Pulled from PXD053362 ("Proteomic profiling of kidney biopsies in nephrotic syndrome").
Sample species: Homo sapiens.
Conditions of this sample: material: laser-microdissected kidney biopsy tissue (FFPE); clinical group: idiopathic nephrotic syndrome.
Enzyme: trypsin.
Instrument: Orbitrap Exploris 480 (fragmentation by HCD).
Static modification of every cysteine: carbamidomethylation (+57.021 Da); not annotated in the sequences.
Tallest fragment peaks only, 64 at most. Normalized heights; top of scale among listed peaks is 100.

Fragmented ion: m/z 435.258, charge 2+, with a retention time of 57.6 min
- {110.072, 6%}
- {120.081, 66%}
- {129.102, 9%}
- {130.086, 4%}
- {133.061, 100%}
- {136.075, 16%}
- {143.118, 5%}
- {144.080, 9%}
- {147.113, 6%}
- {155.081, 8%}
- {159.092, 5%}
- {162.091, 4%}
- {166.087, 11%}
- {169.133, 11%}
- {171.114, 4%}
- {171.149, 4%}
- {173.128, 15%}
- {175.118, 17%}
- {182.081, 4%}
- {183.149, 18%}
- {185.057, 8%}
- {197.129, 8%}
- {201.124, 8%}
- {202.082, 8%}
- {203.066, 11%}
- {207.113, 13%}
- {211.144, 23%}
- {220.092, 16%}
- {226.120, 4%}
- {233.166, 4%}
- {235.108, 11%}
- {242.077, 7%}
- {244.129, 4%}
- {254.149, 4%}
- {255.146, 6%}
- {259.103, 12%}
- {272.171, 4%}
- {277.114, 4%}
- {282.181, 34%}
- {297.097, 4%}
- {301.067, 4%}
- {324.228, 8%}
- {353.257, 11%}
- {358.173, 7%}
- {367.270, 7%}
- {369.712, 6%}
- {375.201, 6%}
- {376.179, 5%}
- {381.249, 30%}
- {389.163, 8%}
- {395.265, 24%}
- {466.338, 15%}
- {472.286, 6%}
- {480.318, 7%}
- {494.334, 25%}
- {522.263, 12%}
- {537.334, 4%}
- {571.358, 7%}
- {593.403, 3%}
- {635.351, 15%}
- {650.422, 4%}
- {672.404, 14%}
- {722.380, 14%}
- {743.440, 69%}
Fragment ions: y1 (133.06) | internal PLA (282.18) | internal PLAV (381.25) | b5 (494.33) | b4 (395.27) | b2 (211.14) | a2 (183.15) | y2 (220.09) | a5 (466.34) | y3-H2O (259.10) | y2-NH3 (203.07) | b3 (324.23) | y2-H2O (202.08) | y4-H2O (358.17) | internal PLAVV (480.32) | a4 (367.27) | y4 (376.18) | y3 (277.11) | internal VGS (244.13) | internal VGS-H2O (226.12) | b7 (650.42) | b6 (593.40)
Call: LPLAVVGSN
Estimated probability: 0.99
Mods: none
Bond coverage: 7 of 8
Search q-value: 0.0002
Specificity: one end was not made by the enzyme
Residues whose order the peaks leave open: L1-P2